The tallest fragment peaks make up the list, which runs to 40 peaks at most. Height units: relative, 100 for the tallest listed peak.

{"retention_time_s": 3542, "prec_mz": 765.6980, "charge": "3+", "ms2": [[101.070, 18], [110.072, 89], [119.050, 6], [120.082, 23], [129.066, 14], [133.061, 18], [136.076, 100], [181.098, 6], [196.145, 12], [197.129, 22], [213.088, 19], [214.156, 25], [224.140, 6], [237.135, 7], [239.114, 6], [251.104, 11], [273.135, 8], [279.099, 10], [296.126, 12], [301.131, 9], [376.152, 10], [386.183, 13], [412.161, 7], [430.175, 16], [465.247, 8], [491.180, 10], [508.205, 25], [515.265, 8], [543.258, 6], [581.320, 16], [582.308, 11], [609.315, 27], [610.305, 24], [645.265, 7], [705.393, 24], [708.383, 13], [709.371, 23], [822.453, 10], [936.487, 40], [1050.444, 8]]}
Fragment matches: 101.07 a1, 110.07 immonium H, 120.08 immonium F, 133.06 y1, 136.08 immonium Y, 213.09 internal PD, 214.16 a2, 224.14 b2-H2O, 237.14 internal HV, 239.11 internal TH, 273.14 internal YH-CO, 279.10 y2-NH3, 296.13 y2, 301.13 internal YH, 376.15 internal PDY, 386.18 internal FTH, 412.16 internal EYH-H2O, 430.18 internal EYH, 465.25 internal HVID, 491.18 y4-NH3, 508.21 y4, 543.26 internal LEYH, 609.32 b5-H2O, 610.31 b5-NH3, 645.27 y5, 708.38 b6-H2O, 709.37 b6-NH3, 822.45 b7-NH3, 936.49 b8-H2O, 1050.44 y8
Leading candidate: QIFTHVIDYQLEYHPDYN
Confidence: 0.90
Competing matches: -
Mods: none | Elemental formula: C107H147N25O32 | Mass error: +3.4 ppm | Bonds covered: 5 of 17 | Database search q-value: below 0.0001 | Precursor neutral mass: 2294.072 Da | Residues whose order the peaks leave open: Q1-Q10, L11-Y13, P15-D16

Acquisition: Digest: trypsin. Acquisition instrument: Q Exactive.